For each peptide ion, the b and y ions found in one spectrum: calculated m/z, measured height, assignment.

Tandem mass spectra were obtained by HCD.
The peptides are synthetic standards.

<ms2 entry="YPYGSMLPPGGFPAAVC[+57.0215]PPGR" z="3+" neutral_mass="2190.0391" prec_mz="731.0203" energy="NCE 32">
<mz>175.119 232.140 261.123 414.213 424.187 426.246 462.740 586.277 685.345 756.382 812.365 827.419 884.437 924.472 1006.470 1120.513 1267.582 1492.773</mz>
<i>100.0 17.8 4.9 7.5 5.3 95.6 69.1 77.3 52.7 33.0 18.3 23.9 5.9 53.1 6.2 25.1 59.9 5.8</i>
<assignment>"y1" "y2" "b2" "y8^2" "b3" "y4" "y9^2" "y5" "y6" "y7" "b7" "y8" "y18^2" "y9" "b9" "b11" "b12" "y15"</assignment>
</ms2>

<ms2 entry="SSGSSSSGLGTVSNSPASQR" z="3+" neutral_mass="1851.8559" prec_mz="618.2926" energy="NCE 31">
<mz>175.071 175.119 232.093 279.653 303.178 319.125 323.169 390.210 461.247 473.241 558.299 645.331 750.326 759.374 807.348 846.406 908.396 945.475 1007.464 1103.544 1208.539</mz>
<i>49.0 100.0 3.9 29.8 4.2 35.2 13.0 13.5 15.7 7.4 82.5 42.2 3.7 47.5 12.9 53.6 8.0 13.7 2.1 10.7 2.3</i>
<assignment>"b2" "y1" "b3" "y5^2" "y2" "b4" "y6^2" "y3" "y4" "y9^2" "y5" "y6" "b9" "y7" "b10" "y8" "b11" "y9" "b12" "y11" "b14"</assignment>
</ms2>

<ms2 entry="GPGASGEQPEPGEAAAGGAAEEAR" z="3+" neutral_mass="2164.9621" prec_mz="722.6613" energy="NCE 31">
<mz>155.081 175.119 188.103 212.103 246.156 283.140 288.143 370.172 375.199 380.683 416.201 427.194 504.241 556.236 575.278 580.271 628.797 646.315 684.295 703.337 760.358 781.348 805.874 831.396 902.433 910.390 973.470 1064.464 1102.512 1193.507 1256.587 1264.544 1335.581</mz>
<i>39.5 31.5 0.7 6.8 15.7 7.9 0.6 4.9 21.5 2.0 7.4 13.5 23.7 13.3 34.1 1.3 31.9 17.0 29.7 38.6 100.0 6.3 1.7 59.7 21.6 80.4 8.9 8.0 8.1 6.1 7.5 12.8 0.8</i>
<assignment>"b2" "y1" "y3^2" "b3" "y2" "b4" "y5^2" "b5" "y3" "y8^2" "y9^2" "b6" "y4" "b7" "y5" "y13^2" "y14^2" "y6" "b8" "y7" "y8" "b9" "y17^2" "y9" "y10" "b10" "y11" "b12" "y12" "b13" "y14" "b14" "b15"</assignment>
</ms2>

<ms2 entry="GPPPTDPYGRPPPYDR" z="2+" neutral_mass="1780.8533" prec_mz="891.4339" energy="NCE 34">
<mz>155.081 175.119 252.134 290.146 349.187 550.262 565.262 609.307 647.315 666.820 744.367 765.870 814.397 862.923 1038.500 1135.553 1217.606 1530.734 1607.749 1627.786</mz>
<i>12.6 26.1 3.9 1.0 1.0 1.0 7.6 100.0 1.1 0.4 19.0 0.6 5.5 1.0 7.6 0.5 5.2 1.3 8.6 1.5</i>
<assignment>"b2" "y1" "b3" "y2" "b4" "y4" "b6" "y10^2" "y5" "y11^2" "y6" "y13^2" "y14^2" "y15^2" "b10" "b11" "y10" "y13" "b15" "y14"</assignment>
</ms2>

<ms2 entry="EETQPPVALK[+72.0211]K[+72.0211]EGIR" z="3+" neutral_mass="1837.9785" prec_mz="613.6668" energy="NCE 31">
<mz>175.119 259.092 288.203 337.695 345.224 360.140 437.753 474.267 488.199 494.295 529.814 579.348 585.251 627.874 674.383 676.401 682.304 781.373 852.410 855.475 874.499 987.583 1058.620 1157.689 1165.610 1254.742</mz>
<i>66.4 17.9 16.0 10.9 30.7 4.6 13.4 43.9 17.4 9.6 1.1 0.9 12.6 10.2 72.2 100.0 3.8 18.5 10.2 1.6 46.2 36.1 32.4 4.5 0.3 4.8</i>
<assignment>"y1" "b2" "y2" "y5^2" "y3" "b3" "y6^2" "y4" "b4" "y7^2" "y8^2" "y9^2" "b5" "y10^2" "y5" "y11^2" "b6" "b7" "b8" "y14^2" "y6" "y7" "y8" "y9" "b10" "y10"</assignment>
</ms2>

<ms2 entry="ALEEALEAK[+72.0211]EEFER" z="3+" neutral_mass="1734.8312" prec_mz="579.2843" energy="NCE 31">
<mz>175.119 185.128 226.119 304.162 314.171 355.161 443.214 451.230 455.219 490.738 514.251 580.273 627.335 709.315 756.377 776.362 909.431 980.468 1027.531 1109.511</mz>
<i>100.0 35.8 38.8 10.7 10.6 28.5 12.2 13.5 14.8 3.3 7.6 78.7 17.1 39.0 5.8 1.1 7.1 1.0 4.3 2.5</i>
<assignment>"y1" "b2" "y3^2" "y2" "b3" "y5^2" "b4" "y3" "y6^2" "y7^2" "b5" "y4" "b6" "y5" "b7" "y12^2" "y6" "y7" "b9" "y8"</assignment>
</ms2>

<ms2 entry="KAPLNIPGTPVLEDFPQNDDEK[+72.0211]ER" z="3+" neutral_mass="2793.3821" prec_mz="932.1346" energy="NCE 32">
<mz>175.119 200.139 304.162 317.164 410.276 446.766 495.293 504.278 524.319 601.369 601.768 633.320 637.403 665.890 675.302 791.477 796.938 863.374 892.525 977.417 1088.646 1105.476 1202.528 1249.606 1330.773 1349.597 1445.800 1464.624 1593.666 1706.750</mz>
<i>59.9 11.5 5.1 5.2 15.2 1.3 12.3 12.0 1.8 8.8 100.0 13.2 16.8 8.4 30.6 2.2 4.8 16.3 25.8 26.5 33.6 7.7 99.0 2.8 5.6 13.0 1.3 11.0 1.2 1.6</i>
<assignment>"y1" "b2" "y2" "y4^2" "b4" "b9^2" "b10^2" "y3" "b5" "b12^2" "y9^2" "y4" "b6" "b13^2" "y10^2" "b8" "b15^2" "y6" "b9" "y7" "b11" "y8" "y9" "y21^2" "b13" "y10" "b14" "y11" "y12" "y13"</assignment>
</ms2>